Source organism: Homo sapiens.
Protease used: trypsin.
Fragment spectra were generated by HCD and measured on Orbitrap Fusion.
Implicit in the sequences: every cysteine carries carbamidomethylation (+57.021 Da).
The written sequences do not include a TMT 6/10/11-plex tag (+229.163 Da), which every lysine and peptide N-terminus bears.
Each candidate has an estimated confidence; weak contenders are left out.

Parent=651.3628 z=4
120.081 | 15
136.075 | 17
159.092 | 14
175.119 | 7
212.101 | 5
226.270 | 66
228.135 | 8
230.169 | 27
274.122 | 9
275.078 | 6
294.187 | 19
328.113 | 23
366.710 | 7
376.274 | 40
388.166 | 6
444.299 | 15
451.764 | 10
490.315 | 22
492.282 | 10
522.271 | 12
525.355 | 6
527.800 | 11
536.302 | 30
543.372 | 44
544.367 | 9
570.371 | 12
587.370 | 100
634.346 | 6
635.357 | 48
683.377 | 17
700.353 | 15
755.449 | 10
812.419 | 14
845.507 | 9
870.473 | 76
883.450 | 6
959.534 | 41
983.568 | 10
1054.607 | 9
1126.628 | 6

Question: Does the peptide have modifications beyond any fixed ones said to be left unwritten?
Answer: Nope.

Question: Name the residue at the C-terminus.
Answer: Lysine (K)

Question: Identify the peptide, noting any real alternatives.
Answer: LTVPDDIAANCIYLNIPNK
Match probability: 0.99

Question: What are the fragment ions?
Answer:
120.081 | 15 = none
136.075 | 17 = Y immonium
159.092 | 14 = none
175.119 | 7 = none
212.101 | 5 = internal PN
226.270 | 66 = none
228.135 | 8 = internal LN
230.169 | 27 = whole tag
274.122 | 9 = internal CI
275.078 | 6 = internal NC
294.187 | 19 = y3++
328.113 | 23 = internal PDD
366.710 | 7 = none
376.274 | 40 = y1
388.166 | 6 = internal NCI
444.299 | 15 = b2
451.764 | 10 = none
490.315 | 22 = y2
492.282 | 10 = none
522.271 | 12 = none
525.355 | 6 = b3-H2O
527.800 | 11 = none
536.302 | 30 = none
543.372 | 44 = b3
544.367 | 9 = none
570.371 | 12 = none
587.370 | 100 = y3
634.346 | 6 = none
635.357 | 48 = none
683.377 | 17 = none
700.353 | 15 = none
755.449 | 10 = b5
812.419 | 14 = none
845.507 | 9 = none
870.473 | 76 = b6
883.450 | 6 = none
959.534 | 41 = none
983.568 | 10 = b7
1054.607 | 9 = b8
1126.628 | 6 = none

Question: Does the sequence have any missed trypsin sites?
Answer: None present.

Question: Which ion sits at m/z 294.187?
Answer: m/z 294.187 represents y3++, namely the last 3 residues (PNK), charge 2+.

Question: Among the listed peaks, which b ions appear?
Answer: b2, b3, b5, b6, b7 and b8.